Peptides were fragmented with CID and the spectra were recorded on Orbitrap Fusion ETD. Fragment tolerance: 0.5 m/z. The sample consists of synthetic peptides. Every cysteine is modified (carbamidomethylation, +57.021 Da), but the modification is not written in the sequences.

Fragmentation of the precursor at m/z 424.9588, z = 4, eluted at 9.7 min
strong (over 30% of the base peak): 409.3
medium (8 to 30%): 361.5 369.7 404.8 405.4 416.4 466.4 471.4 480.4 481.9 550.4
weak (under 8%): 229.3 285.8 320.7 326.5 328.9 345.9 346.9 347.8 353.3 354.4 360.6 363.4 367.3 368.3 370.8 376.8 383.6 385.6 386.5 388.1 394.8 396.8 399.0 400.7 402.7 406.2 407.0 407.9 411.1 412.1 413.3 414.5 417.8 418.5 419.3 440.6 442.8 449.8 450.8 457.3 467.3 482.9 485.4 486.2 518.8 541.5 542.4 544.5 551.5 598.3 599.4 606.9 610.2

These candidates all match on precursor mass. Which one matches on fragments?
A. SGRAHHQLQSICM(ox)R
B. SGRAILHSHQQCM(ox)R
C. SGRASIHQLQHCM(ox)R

Chosen: B (SGRAILHSHQQCM(ox)R).

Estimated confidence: confident
Identified fragments: b9²⁺ 480.4 | y7²⁺ or y3 481.9 | y8²⁺ 550.4 | b9-H2O²⁺ 471.4 | y11³⁺ 466.4 | y5²⁺ 369.7 | b5 485.4 | b5+i 486.2 | y4 610.2